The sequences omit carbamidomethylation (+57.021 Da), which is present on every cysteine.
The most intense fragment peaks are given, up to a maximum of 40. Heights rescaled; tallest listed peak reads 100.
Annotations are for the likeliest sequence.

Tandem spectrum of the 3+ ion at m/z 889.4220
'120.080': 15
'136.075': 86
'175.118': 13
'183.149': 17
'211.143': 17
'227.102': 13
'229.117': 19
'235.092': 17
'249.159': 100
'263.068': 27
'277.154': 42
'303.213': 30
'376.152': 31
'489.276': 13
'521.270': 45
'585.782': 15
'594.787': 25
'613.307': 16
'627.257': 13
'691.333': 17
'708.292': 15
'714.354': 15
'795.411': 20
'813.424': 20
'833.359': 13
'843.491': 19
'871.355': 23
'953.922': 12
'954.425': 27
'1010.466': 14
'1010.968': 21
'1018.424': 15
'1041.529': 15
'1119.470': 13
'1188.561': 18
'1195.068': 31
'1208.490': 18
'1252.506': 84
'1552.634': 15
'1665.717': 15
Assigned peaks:
immonium F: 120.080
immonium Y: 136.075
y2: 235.092
internal LDM[Oxidation]: 376.152
b9 2+: 521.270
b10-H2O 2+: 585.782
b10 2+: 594.787
b5: 613.307
b6: 714.354
b7-H2O: 795.411
b7: 813.424
b9: 1041.529
b10: 1188.561
y11: 1252.506
Putative peptide: QTHFVTVLDM[Oxidation]LLPEGATDHYFTD (90%)
PTMs: oxidation on M10; Molecular formula: C120H176N28O39S; Calculated mass: 2665.2370 Da; Matched intensity: 42%; Bonds covered: 7 of 22; Source protein: Dolichyl-diphosphooligosaccharide--protein glycosyltransferase subunit 1 (OST1, P41543); Position in protein: 284-306; Organism: Saccharomyces cerevisiae; Precursor neutral mass: 2665.244 Da; Residues the ladder does not order: Q1-V5, L8-D9, P13-F21, T22-D23

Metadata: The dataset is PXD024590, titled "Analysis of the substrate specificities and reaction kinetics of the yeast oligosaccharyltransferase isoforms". The biological source of the sample is Saccharomyces cerevisiae. Immunopurified OST complexes (Ost4-1D4 tag) digested by FASP with trypsin; for site occupancy, peptides deglycosylated with EndoH; C18 ZipTip desalting; nanoLC C18 on Q Exactive, HCD data-dependent MS/MS (400–2000 m/z for occupancy, 800–2000 m/z for glycoprofiling). Sample conditions: strain: BY4742 derivative; material: purified oligosaccharyltransferase complex; genotype: OST3 complex only (ost6 deletion, OST3 overexpression, OST4-1D4 tag); extract: tryptic peptides, EndoH deglycosylated. Proteolysis was carried out with trypsin. The instrument was Q Exactive, and the fragmentation method was HCD.